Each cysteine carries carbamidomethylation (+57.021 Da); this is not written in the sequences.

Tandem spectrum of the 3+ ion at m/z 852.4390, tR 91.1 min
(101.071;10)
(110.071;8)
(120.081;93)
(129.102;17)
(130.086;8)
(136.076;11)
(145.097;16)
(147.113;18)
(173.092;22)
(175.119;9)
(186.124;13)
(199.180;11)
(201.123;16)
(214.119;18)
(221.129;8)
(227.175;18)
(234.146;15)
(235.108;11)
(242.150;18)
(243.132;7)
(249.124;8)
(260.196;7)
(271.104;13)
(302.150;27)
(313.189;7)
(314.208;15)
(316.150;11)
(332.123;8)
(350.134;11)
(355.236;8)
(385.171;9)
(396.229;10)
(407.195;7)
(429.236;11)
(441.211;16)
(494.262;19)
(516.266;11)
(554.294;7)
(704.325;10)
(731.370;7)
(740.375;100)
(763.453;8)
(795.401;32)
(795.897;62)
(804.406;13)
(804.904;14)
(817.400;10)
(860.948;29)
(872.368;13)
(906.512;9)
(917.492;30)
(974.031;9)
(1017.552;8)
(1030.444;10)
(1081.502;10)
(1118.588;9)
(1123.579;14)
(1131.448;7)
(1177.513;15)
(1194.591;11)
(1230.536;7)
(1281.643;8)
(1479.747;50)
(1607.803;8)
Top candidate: ATFSDSLLIQPTSAGSTDRLPYSK, probability 99%
PTMs: none; Formula: C112H179N29O39; Precursor mass error: +1.4 ppm; Intensity explained: 79%; Cleavages seen: 15 of 23; Species: Homo sapiens
Labelled peaks:
  101.071 imm Q
  120.081 imm F
  129.102 y1-H2O
  130.086 y1-NH3
  136.076 imm Y
  145.097 a2
  147.113 y1
  173.092 b2
  199.180 int(LL-CO)
  201.123 int(SL)
  221.129 int(TF-CO)
  227.175 int(LL)
  234.146 y2
  235.108 int(FS)
  242.150 int(IQ)
  249.124 int(TF)
  302.150 b3-H2O
  314.208 int(SLL)
  316.150 int(DSL)
  332.123 int(FSD-H2O)
  350.134 int(FSD)
  355.236 int(LIQ)
  407.195 b4
  429.236 int(DSLL)
  494.262 y4
  704.325 b7-H2O
  731.370 y14-H2O²⁺
  740.375 y14²⁺
  763.453 y6
  795.401 y15-H2O²⁺
  795.897 y15-NH3²⁺
  804.406 y15²⁺
  804.904 y15²⁺ iso1
  817.400 b8-H2O
  860.948 y16²⁺
  917.492 y17²⁺
  974.031 y18²⁺
  1017.552 y19²⁺
  1118.588 y21²⁺
  1123.579 y10
  1281.643 y12
  1479.747 y14
  1607.803 y15

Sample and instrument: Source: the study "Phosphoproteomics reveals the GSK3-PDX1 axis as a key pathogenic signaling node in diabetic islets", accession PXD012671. Species listed for the study: Homo sapiens and Mus musculus. The proteins underwent trypsin digestion. Fragment spectra were generated by HCD and measured on Q Exactive.